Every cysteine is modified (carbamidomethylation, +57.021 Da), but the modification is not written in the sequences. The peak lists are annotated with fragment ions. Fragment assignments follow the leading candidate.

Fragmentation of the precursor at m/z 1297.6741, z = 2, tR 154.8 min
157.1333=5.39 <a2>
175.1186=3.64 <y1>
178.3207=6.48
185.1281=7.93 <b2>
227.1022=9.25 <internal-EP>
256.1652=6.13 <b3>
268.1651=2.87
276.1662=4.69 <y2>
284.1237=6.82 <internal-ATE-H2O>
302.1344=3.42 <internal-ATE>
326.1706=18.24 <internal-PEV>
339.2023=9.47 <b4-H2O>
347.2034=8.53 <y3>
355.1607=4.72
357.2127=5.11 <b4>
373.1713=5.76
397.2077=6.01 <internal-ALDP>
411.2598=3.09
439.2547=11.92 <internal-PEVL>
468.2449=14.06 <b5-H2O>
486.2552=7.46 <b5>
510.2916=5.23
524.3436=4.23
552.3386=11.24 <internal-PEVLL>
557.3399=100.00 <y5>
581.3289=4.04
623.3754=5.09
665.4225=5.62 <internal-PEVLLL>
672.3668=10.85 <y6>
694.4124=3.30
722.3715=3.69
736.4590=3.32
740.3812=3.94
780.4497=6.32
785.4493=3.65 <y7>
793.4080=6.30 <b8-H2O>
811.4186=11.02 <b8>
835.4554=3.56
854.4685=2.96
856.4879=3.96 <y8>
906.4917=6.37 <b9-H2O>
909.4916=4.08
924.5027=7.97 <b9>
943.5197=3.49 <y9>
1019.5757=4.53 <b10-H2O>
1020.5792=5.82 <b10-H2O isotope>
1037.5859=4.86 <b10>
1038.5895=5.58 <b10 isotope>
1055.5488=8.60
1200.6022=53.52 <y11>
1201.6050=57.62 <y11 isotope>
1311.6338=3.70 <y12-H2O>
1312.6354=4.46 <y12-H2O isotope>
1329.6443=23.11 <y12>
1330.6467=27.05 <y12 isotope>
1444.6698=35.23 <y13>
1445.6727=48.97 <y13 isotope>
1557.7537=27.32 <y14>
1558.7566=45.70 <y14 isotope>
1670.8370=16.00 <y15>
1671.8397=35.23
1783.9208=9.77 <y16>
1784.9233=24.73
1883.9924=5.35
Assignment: AIATEPEVLLLDEPCSALDPIATR
Confidence in the match: almost certain
Molecular formula: C113H188N28O39S
Theoretical neutral mass: 2593.3309 Da
Share of listed intensity explained: 82%
Bonds covered: 18 of 23
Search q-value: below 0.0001
Stretches of unproven order: A1-I2, P6-V8, P14-C15, P20-I21

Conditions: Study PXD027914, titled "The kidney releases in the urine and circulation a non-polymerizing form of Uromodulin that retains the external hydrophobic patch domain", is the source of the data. The study asks whether a non-polymerizing form of uromodulin that keeps the external hydrophobic patch (THP+EHP) exists in urine and serum. Uromodulin was immunoprecipitated from human urine (after removing polymerizing THP) or from serum and digested with trypsin or chymotrypsin to map its C terminus by LC-MS/MS with different fragmentation modes. Sample details: organism: Homo sapiens; method: Orbitrap Fusion Lumos, trypsin digest, EThcD. Proteins were cut into peptides with trypsin. MS/MS fragmentation: HCD.